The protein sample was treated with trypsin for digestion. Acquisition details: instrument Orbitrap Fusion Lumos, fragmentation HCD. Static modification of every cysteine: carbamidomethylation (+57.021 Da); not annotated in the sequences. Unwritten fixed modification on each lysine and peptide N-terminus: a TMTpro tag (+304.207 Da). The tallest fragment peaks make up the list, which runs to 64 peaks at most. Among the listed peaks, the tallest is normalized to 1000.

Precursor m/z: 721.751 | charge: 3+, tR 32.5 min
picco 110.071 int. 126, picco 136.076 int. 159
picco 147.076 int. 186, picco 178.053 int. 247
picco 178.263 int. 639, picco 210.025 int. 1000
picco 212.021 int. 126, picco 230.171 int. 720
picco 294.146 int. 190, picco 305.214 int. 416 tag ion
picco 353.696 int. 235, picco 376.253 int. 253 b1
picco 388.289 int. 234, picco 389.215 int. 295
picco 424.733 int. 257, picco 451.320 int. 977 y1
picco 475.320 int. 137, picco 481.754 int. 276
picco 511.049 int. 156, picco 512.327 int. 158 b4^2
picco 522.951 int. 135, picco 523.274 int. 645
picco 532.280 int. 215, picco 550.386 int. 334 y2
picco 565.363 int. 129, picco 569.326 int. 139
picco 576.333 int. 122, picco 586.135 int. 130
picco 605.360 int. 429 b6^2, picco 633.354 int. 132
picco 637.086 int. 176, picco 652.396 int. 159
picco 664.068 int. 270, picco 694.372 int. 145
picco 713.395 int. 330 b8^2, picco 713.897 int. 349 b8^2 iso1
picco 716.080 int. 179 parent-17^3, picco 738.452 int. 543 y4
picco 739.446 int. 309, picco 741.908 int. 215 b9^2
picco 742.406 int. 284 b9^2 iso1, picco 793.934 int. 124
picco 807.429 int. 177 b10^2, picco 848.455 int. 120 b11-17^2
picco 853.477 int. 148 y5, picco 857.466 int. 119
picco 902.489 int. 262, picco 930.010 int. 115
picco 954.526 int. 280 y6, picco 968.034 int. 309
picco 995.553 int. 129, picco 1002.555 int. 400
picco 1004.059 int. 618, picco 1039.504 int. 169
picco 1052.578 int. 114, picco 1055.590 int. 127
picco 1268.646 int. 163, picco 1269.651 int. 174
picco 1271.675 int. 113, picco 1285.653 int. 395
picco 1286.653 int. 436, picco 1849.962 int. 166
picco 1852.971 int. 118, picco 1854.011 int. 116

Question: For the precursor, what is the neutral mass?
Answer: 2162.231 Da [(m/z − 1.00728) × 3].

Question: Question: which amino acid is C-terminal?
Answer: Lysine, i.e. K.

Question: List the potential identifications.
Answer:
  AKTNADTDGMVK, confident, 99%